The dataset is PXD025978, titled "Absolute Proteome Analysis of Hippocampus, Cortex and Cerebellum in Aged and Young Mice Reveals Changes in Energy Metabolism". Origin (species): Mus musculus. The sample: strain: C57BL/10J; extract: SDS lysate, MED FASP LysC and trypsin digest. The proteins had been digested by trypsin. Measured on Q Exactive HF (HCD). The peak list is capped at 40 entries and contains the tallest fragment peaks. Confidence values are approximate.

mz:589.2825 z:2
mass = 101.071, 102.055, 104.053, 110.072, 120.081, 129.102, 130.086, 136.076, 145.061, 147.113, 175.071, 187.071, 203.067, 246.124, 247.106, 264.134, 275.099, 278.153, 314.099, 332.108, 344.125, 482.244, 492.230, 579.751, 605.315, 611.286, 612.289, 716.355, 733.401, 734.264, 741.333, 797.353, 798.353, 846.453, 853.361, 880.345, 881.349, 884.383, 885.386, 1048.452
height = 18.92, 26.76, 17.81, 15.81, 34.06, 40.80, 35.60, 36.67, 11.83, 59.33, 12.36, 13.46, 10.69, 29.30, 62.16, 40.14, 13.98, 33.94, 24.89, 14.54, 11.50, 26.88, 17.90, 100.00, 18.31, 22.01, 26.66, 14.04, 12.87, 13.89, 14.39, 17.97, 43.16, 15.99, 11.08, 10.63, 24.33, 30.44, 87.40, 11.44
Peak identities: 147.11 -> y1 | 492.23 -> y4 | 605.32 -> y5 | 846.45 -> y7 | 203.07 -> b2 | 332.11 -> b3 | 129.10 -> y1-H2O | 130.09 -> y1-NH3 | 314.10 -> b3-H2O | 885.39 -> b8-NH3 | 175.07 -> a2 | 101.07 -> imm Q | 102.06 -> imm E
What it could be:
* DSELQLSEEK (very strong)
Modified residues: none; Elemental formula: C48H80N12O22; Mass error: -0.5 ppm; Explained intensity: 35%; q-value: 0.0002; Protein: Serine/threonine-protein phosphatase 4 regulatory subunit 2 (Ppp4r2, Q0VGB7); Species: Mus musculus; Measured neutral mass: 1176.550 Da
Probably mixed in: QYSGEEGFMK (2+), giving 278.15 -> y2 | 482.24 -> y4 | 611.29 -> y5 | 797.35 -> y7 | 884.38 -> y8